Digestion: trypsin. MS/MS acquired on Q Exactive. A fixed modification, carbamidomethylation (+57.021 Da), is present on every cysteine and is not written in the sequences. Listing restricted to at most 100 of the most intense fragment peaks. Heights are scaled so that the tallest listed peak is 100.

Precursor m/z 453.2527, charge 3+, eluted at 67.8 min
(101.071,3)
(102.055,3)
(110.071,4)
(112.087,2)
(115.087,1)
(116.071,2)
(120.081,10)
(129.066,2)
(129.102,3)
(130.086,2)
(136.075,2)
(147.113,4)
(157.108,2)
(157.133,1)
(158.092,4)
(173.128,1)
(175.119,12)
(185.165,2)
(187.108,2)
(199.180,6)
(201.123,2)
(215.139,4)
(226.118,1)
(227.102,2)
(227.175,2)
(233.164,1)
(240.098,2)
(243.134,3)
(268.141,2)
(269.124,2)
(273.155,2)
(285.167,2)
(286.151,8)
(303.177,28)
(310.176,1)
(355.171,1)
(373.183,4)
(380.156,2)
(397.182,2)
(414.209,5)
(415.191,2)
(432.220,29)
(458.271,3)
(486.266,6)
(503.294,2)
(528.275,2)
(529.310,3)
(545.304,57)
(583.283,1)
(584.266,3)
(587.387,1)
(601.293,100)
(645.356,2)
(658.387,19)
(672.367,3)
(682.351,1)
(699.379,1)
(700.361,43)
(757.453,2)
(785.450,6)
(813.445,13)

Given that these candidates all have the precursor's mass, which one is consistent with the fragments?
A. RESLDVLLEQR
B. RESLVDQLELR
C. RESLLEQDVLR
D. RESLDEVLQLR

Selected: A, RESLDVLLEQR.

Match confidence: 99%
Fragment assignments:
601.293,b5
545.304,y4
700.361,b6
432.220,y3
303.177,y2
658.387,y5
813.445,b7
175.119,y1
286.151,b2
486.266,b4
199.180,int LL-CO
785.450,a7
414.209,y3-H2O
373.183,b3
215.139,int LE-CO
158.092,y1-NH3
458.271,a4
243.134,int LE
584.266,b5-NH3
102.055,E immonium
101.071,Q immonium
672.367,a6
112.087,R-NH3 immonium
269.124,b2-NH3
227.175,int LL
415.191,y3-NH3
268.141,b2-H2O
528.275,y4-NH3
757.453,y6
273.155,y4++
157.108,y1-H2O
201.123,int SL
285.167,y2-H2O
682.351,b6-H2O
583.283,b5-H2O
173.128,int SL-CO
355.171,b3-H2O